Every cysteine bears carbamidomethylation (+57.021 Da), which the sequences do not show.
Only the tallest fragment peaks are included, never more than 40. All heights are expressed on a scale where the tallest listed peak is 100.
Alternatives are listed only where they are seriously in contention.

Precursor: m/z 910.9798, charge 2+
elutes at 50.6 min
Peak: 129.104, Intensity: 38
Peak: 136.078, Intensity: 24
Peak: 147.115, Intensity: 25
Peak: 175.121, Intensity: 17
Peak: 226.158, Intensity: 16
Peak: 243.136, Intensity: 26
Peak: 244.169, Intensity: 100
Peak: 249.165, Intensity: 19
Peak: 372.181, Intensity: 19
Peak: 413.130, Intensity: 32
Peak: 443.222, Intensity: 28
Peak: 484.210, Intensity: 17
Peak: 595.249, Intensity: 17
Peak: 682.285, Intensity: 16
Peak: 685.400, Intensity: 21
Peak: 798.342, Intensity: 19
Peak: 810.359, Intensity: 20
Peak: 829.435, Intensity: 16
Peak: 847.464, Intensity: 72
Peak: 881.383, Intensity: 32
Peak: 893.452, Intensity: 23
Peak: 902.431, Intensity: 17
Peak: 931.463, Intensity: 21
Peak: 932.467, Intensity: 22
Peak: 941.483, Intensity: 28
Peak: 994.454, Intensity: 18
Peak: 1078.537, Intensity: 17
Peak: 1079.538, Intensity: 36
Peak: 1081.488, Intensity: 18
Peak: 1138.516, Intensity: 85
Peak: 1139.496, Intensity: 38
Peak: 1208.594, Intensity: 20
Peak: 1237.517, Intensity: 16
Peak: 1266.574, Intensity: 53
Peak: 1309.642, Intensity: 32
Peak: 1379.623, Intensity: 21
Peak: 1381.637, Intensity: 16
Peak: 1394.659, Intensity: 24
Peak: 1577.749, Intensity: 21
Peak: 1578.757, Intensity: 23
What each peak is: 147.115 is y1 +K | 244.169 is y2 +P | 941.483 is y9 | 829.435 is y16^2 | 1381.637 is b13 | 1577.749 is b15 +PV | 129.104 is y1-H2O | 136.078 is immonium Y | 1578.757 is b15 iso1
ID: YIDFGGVKPMGSEPVPK
Chance of being right: 65%
Other possibilities: none in contention

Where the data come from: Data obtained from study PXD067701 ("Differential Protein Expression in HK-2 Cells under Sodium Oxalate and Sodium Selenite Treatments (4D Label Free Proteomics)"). The sample under study is from Homo sapiens. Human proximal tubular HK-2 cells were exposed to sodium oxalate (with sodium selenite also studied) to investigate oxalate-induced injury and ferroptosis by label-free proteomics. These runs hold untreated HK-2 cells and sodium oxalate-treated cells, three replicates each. Conditions of this sample: strain: HK-2; material: cells; treatment: sodium oxalate. Proteolysis: trypsin. Spectra from Q Exactive, fragmentation method HCD.